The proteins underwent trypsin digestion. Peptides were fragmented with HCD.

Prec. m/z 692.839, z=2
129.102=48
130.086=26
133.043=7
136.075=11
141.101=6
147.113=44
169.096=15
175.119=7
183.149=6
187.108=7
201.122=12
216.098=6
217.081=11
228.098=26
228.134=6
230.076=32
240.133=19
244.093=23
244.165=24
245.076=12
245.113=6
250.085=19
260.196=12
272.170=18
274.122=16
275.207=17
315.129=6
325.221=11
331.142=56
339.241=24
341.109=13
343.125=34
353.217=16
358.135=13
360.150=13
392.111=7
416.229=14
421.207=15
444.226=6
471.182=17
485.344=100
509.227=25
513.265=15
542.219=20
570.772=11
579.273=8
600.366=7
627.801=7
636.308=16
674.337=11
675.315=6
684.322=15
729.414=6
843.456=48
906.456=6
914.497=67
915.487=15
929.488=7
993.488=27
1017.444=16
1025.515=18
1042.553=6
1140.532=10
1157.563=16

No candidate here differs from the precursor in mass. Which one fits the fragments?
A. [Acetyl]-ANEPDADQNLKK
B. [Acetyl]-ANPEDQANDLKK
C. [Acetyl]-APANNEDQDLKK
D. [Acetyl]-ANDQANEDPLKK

Answer D: [Acetyl]-ANDQANEDPLKK.

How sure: high
Annotation: 147.113 y1 +K | 275.207 y2 +K | 485.344 y4 +PL | 600.366 y5 +D | 729.414 y6 +E | 843.456 y7 +N | 914.497 y8 +A | 1042.553 y9 +Q | 636.308 y11²⁺ +ND | 228.098 b2 +[Acetyl]-AN | 343.125 b3 +D | 471.182 b4 +Q | 542.219 b5 +A | 129.102 y1-H2O | 130.086 y1-NH3 | 1025.515 y9-NH3 | 513.265 y9-NH3²⁺ | 627.801 y11-NH3²⁺ | 315.129 a3 | 684.322 prec-NH3²⁺ | 216.098 internal DQ-CO | 217.081 internal ED-CO | 230.076 internal ND | 244.093 internal DQ | 245.076 internal ED | 339.241 internal PLK | 358.135 internal NDQ